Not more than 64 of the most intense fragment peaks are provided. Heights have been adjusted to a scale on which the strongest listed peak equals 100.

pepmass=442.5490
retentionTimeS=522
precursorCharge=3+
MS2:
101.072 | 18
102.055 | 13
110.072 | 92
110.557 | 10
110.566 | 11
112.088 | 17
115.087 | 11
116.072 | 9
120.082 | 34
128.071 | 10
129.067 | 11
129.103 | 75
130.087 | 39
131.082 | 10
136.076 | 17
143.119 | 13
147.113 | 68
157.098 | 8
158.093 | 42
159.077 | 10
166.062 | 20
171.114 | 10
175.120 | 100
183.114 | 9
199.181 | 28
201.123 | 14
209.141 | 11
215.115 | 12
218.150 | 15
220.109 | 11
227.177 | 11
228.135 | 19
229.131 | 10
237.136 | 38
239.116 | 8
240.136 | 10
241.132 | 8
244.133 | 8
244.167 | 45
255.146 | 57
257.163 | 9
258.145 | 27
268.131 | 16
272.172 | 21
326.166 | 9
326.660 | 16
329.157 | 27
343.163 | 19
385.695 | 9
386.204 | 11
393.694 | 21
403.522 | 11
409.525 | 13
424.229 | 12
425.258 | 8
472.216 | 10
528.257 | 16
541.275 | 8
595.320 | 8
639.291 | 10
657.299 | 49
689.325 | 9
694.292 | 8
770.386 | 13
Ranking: {"VHTGFDQHEQK": "90%"}
Calculated mass: 1324.6160 Da | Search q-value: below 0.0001 | Protein's organism: Homo sapiens | Order not shown by the fragments: T3-D6, H8-Q10
Explained peaks: y1 at 147.113, y4 at 541.275, y10^3 at 409.525, b2 at 237.136, b6 at 657.299, b6^2 at 329.157, y1-18 at 129.103, y1-17 at 130.087, y2-18 at 257.163, y2-17 at 258.145, y3-18 at 386.204, y5-18^2 at 326.166, y5-17^2 at 326.660, b6-18 at 639.291, a2 at 209.141, immonium Q at 101.072, immonium E at 102.055, immonium H at 110.072, immonium F at 120.082

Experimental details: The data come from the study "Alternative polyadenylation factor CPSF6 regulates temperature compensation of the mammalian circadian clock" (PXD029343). This one is from Homo sapiens. Conditions of this sample: strain: U-2 OS; material: cells. Protease used: trypsin. The spectra come from Q Exactive HF, and fragmentation was by HCD.